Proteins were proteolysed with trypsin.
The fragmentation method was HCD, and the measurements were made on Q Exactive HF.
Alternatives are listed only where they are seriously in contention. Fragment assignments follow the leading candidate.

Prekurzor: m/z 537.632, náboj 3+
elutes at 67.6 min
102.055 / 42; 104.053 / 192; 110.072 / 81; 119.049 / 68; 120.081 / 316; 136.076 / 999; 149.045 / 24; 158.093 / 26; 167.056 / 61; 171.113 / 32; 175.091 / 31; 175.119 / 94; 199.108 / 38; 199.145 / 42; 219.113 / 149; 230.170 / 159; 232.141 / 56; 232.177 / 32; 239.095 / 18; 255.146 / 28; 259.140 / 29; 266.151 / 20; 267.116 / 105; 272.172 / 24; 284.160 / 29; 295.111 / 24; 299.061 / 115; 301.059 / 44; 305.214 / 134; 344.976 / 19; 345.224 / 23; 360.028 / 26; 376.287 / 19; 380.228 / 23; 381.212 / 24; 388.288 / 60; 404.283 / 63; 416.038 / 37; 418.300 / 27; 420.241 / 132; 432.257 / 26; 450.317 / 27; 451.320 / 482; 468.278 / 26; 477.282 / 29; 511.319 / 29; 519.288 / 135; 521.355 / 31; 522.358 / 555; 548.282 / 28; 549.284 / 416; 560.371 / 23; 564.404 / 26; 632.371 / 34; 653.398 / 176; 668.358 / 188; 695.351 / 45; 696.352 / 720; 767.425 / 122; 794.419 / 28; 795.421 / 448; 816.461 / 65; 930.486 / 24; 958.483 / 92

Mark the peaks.
y1 +K(tmtpro) at 451.320, y2 +A at 522.358, y3 +M at 653.398, y4 +Y at 816.461, b1 +(tmtpro)-D at 420.241, b2 +E at 549.284, b3 +F at 696.352, b4 +V at 795.421, b5 +Y at 958.483, a3 at 668.358, a4 at 767.425, a5 at 930.486, int. YM-CO at 267.116, int. YM at 295.111, immonium E at 102.055, immonium M at 104.053, immonium F at 120.081, immonium Y at 136.076, whole tag at 305.214

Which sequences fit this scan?
1. (tmtpro)-DEFVYMAK(tmtpro) [99%]

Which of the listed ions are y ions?
y1, y2, y3 and y4.

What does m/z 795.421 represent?
m/z 795.421: b4, the first 4 residues (DEFV), charge 1+.

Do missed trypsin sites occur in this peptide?
No site was missed.